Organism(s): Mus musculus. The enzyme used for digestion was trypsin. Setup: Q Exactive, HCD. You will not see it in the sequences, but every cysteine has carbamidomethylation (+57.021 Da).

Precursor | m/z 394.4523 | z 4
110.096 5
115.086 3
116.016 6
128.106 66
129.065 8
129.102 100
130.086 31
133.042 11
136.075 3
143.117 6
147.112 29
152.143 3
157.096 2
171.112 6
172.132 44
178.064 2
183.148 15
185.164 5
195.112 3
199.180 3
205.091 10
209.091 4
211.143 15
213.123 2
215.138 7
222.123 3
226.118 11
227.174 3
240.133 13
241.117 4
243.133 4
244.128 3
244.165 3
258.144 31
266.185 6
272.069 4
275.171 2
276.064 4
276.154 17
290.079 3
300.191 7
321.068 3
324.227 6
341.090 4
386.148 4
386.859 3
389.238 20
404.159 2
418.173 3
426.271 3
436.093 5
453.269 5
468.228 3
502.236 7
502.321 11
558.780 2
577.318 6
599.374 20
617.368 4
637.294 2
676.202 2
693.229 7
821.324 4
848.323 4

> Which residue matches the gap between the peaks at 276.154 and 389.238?
With a residue mass of 113.084, leucine or isoleucine (L/I) matches the gap of 113.084.

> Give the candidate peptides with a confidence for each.
[+42.0106]-LKECCDKPLLEK
Estimated confidence: 0.90
Not ruled out: LK[+42.0106]ECCDKPLLEK [0.10]

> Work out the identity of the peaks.
ion	m/z
y1-H2O+	129.102
a1+	128.106
y2-H2O+	258.144
y1-NH3+	130.086
y1+	147.112
y3+	389.238
y5+	599.374
y2+	276.154
imm C(cam)	133.042
y4+	502.321
y5++	300.191
internal PLL	324.227
b2-H2O+	266.185
internal PLLE	453.269
internal CCD	436.093
b6+	848.323
internal KEC	418.173
internal CDK	404.159
y10-H2O++	637.294

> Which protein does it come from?
Albumin (ALB, P02769, Bos taurus), residues 298 to 309.

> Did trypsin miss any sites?
Cleavage did not occur after K2; the total is 1.

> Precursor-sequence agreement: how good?
Theory gives m/z 394.4534; the error is then -2.7 ppm.

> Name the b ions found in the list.
b6.